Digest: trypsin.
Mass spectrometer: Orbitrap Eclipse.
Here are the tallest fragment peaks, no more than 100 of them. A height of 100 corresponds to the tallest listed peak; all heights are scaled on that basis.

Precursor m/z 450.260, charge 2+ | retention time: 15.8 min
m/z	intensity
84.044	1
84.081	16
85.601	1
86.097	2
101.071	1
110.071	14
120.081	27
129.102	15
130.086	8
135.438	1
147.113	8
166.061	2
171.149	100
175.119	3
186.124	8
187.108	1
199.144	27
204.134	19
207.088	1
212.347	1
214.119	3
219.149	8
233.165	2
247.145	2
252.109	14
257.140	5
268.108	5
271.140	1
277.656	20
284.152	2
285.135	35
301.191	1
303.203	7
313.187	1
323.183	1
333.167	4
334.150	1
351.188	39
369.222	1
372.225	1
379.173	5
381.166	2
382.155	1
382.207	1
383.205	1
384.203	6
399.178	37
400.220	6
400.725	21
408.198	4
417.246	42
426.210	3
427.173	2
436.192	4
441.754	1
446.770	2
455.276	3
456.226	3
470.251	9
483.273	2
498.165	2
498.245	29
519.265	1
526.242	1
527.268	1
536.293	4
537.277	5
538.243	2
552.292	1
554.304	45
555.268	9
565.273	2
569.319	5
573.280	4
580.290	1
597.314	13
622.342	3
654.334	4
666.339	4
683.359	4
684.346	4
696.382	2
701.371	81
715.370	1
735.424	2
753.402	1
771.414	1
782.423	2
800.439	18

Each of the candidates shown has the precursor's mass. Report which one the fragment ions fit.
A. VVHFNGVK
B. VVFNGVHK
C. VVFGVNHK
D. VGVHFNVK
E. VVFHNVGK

Which one? E, VVFHNVGK. Number of matched b and y ions: 12 for A, 9 for B, 9 for C, 5 for D and 15 for E.

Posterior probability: 0.99
Explained peaks: {"147.113": "y(1) +K", "204.134": "y(2) +G", "303.203": "y(3) +V", "417.246": "y(4) +N", "554.304": "y(5) +H", "277.656": "y(5) 2+", "701.371": "y(6) +F", "351.188": "y(6) 2+", "800.439": "y(7) +V", "400.725": "y(7) 2+", "199.144": "b(2) +VV", "483.273": "b(4) +FH", "597.314": "b(5) +N", "696.382": "b(6) +V", "753.402": "b(7) +G", "129.102": "y(1)-H2O", "130.086": "y(1)-NH3", "186.124": "y(2)-H2O", "187.108": "y(2)-NH3", "400.220": "y(4)-NH3", "537.277": "y(5)-NH3", "684.346": "y(6)-NH3", "580.290": "b(5)-NH3", "171.149": "a(2)", "455.276": "a(4)", "569.319": "a(5)", "214.119": "int(NV)", "219.149": "int(VF-CO)", "247.145": "int(VF)", "252.109": "int(HN)", "257.140": "int(FH-CO)", "271.140": "int(NVG)", "285.135": "int(FH)", "384.203": "int(VFH)", "399.178": "int(FHN)", "408.198": "int(HNVG)", "498.245": "int(VFHN)", "84.081": "imm(K-NH3)", "110.071": "imm(H)", "120.081": "imm(F)"}